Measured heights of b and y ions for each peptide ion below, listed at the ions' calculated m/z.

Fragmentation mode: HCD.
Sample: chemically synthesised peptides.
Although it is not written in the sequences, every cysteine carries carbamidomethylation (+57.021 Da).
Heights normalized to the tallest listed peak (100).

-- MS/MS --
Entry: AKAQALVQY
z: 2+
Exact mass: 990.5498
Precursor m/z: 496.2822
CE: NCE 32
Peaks
182.081;100.00 "y1",
200.139;13.00 "b2",
235.640;3.00 "b5 2+",
271.176;5.00 "b3",
292.182;8.00 "b6 2+",
310.140;26.00 "y2",
341.716;4.00 "b7 2+",
399.235;16.00 "b4",
409.208;6.00 "y3",
470.272;35.01 "b5",
583.356;87.99 "b6",
682.425;54.98 "b7",
810.483;12.00 "b8"

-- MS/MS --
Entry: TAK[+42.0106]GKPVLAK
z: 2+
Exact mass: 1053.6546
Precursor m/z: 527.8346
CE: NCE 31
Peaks
147.113;30.00 "y1",
173.092;18.01 "b2",
218.150;27.00 "y2",
331.234;10.00 "y3",
343.198;28.00 "b3",
400.219;4.00 "b4",
419.263;1.00 "b8 2+",
441.792;100.00 "y8 2+",
454.782;1.00 "b9 2+",
477.311;42.99 "y9 2+",
527.355;28.00 "y5",
625.367;1.00 "b6",
655.450;8.00 "y6",
712.472;72.02 "y7",
724.435;8.00 "b7",
837.519;12.00 "b8",
882.577;40.99 "y8",
908.556;15.00 "b9",
953.614;4.00 "y9"

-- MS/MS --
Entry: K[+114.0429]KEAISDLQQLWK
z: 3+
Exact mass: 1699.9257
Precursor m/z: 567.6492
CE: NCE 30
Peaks
147.113;43.99 "y1",
333.192;74.02 "y2",
342.706;24.00 "b5 2+",
371.240;12.00 "b2",
386.222;9.00 "b6 2+",
408.242;21.00 "y6 2+",
443.735;47.00 "b7 2+",
446.276;33.01 "y3",
465.756;4.00 "y7 2+",
500.283;20.00 "b3",
509.272;6.00 "y8 2+",
564.306;9.00 "b9 2+",
571.320;91.99 "b4",
574.335;60.01 "y4",
628.336;26.00 "b10 2+",
684.404;75.00 "b5",
684.878;13.00 "b11 2+",
702.393;93.02 "y5",
771.436;14.00 "b6",
777.917;6.00 "b12 2+",
815.477;50.98 "y6",
886.463;62.99 "b7",
930.504;54.00 "y7",
999.547;28.00 "b8",
1017.536;100.00 "y8",
1127.605;8.00 "b9"

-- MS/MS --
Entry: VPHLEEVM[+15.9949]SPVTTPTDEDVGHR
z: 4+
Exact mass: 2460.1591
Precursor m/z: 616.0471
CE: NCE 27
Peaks
175.119;5.00 "y1",
197.128;12.00 "b2",
234.638;5.00 "y4 2+",
292.151;2.00 "y5 2+",
312.178;2.00 "y2",
334.187;4.00 "b3",
342.493;2.00 "y9 3+",
353.182;3.00 "b6 2+",
356.672;4.00 "y6 2+",
369.199;15.00 "y3",
402.716;6.00 "b7 2+",
414.186;5.00 "y7 2+",
447.271;2.00 "b4",
468.268;14.00 "y4",
475.232;47.00 "y13 3+",
476.234;28.00 "b8 2+",
504.243;10.00 "y14 3+",
513.236;62.99 "y9 2+",
519.750;11.00 "b9 2+",
553.254;4.00 "y15 3+",
563.760;18.99 "y10 2+",
568.276;3.00 "b10 2+",
576.314;4.00 "b5",
583.295;11.00 "y5",
586.277;2.00 "y16 3+",
614.284;34.01 "y11 2+",
617.810;3.00 "b11 2+",
663.818;18.99 "y12 2+",
668.334;2.00 "b12 2+",
705.357;27.00 "b6",
712.337;100.00 "y6",
755.860;46.00 "y14 2+",
804.425;36.01 "b7",
827.364;6.00 "y7",
829.378;8.00 "y15 2+",
875.422;2.00 "b16 2+",
928.412;5.00 "y8",
951.460;11.00 "b8",
1025.465;36.01 "y9",
1038.492;18.01 "b9",
1126.512;7.00 "y10",
1227.560;10.00 "y11"